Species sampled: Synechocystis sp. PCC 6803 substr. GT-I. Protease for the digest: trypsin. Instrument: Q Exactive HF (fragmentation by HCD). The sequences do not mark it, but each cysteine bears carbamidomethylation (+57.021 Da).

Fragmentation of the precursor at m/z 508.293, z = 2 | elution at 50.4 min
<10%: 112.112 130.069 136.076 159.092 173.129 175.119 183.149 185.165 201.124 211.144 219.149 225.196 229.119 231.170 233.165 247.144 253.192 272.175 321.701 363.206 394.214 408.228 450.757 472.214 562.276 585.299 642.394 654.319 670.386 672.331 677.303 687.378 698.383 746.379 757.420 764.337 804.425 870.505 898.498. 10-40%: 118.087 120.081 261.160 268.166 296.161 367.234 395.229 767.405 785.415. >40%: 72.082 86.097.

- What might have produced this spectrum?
  ARDEILSLV
Assignment confidence: 0.99

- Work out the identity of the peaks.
  72.08 → imm V
86.10 → imm L/I
118.09 → y1
173.13 → int(LS-CO)
201.12 → int(LS)
231.17 → y2
472.21 → b4
585.30 → b5
670.39 → a6
698.38 → b6
757.42 → a7
767.41 → b7-H2O
785.42 → b7
870.51 → a8
898.50 → b8

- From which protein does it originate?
  Slr0990 protein (slr0990, P74515), residues 381 to 389.